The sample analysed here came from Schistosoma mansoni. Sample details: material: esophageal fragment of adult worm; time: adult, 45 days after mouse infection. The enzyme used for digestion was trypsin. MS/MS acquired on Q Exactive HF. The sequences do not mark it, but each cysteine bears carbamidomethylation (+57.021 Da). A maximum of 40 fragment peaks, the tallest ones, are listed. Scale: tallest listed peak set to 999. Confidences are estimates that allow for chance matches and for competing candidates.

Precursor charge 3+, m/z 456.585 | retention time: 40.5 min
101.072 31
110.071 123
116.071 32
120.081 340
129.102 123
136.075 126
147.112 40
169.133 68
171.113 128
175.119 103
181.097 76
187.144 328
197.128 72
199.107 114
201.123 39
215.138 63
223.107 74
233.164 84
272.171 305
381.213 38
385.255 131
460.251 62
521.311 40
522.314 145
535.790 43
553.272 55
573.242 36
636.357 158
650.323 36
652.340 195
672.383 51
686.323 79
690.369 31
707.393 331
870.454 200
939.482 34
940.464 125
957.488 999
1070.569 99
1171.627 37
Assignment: VPTISYANHIPR
Reliability: confident
Modified residues: none
Chemical formula: C62H98N18O17
Theoretical neutral mass: 1366.7357 Da
Intensity explained: 75%
Order taken from the database: V1-P2
Assigned peaks:
- imm H, 110.07
- imm Y, 136.08
- a2, 169.13
- internal PT-CO, 171.11
- y1, 175.12
- internal PT-H2O, 181.10
- internal TI-CO, 187.14
- b2, 197.13
- internal PT, 199.11
- internal IS, 201.12
- internal TI, 215.14
- y2, 272.17
- y3, 385.26
- y4, 522.31
- y9²⁺, 535.79
- y5, 636.36
- y6-NH3, 690.37
- y6, 707.39
- y7, 870.45
- y8-H2O, 939.48
- y8-NH3, 940.46
- y8, 957.49
- y9, 1070.57
- y10, 1171.63